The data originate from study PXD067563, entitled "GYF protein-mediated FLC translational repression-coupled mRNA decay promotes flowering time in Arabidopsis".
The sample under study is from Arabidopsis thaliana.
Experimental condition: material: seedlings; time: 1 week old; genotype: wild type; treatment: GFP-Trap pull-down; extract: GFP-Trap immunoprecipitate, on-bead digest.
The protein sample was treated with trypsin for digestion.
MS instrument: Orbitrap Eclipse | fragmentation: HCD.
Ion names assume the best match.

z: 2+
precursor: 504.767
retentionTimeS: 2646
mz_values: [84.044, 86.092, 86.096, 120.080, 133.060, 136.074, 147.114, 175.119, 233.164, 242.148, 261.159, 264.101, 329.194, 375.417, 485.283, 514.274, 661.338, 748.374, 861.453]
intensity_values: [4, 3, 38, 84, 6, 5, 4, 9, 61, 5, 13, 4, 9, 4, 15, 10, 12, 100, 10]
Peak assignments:
m/z 86.096: immonium L/I
m/z 120.080: immonium F
m/z 175.119: y1
m/z 233.164: a2
m/z 261.159: b2
m/z 329.194: y3
m/z 514.274: y5
m/z 661.338: y6
m/z 748.374: y7
m/z 861.453: y8
Match: FLSFNAGPR
Confidence in the match: confident, 99%
Molecular formula: C47H69N13O12; Monoisotopic mass: 1007.5189 Da; Order not fixed by the main ion series: N5-A6, G7-P8